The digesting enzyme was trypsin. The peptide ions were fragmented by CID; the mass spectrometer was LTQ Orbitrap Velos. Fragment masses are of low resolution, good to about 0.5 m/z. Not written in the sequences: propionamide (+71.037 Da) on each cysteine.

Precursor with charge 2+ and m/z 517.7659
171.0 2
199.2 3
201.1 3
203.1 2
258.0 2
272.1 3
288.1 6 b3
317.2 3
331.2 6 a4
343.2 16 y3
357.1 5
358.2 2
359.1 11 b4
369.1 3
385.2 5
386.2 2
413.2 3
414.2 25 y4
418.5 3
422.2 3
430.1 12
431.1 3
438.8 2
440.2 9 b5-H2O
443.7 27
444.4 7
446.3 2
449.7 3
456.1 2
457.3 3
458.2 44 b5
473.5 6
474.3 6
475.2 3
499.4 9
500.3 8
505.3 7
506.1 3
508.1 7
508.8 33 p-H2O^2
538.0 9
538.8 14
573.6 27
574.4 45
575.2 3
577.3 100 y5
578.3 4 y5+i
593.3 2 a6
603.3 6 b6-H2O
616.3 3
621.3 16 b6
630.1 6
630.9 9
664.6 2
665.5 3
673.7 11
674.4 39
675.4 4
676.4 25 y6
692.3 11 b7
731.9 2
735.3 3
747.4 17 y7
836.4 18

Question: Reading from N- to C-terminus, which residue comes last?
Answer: Arginine [R].

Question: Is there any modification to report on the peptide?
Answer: The answer is no.

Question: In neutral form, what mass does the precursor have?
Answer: A neutral mass of 1033.517 Da follows from (m/z − 1.00728) × 2.

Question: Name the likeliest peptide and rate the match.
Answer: TGEAVYAPAR (99%)

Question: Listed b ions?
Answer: b3, b4, b5, b6 and b7.

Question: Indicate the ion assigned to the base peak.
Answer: Assignment for m/z 577.3: y5, i.e. the last 5 residues (YAPAR), charge 1+.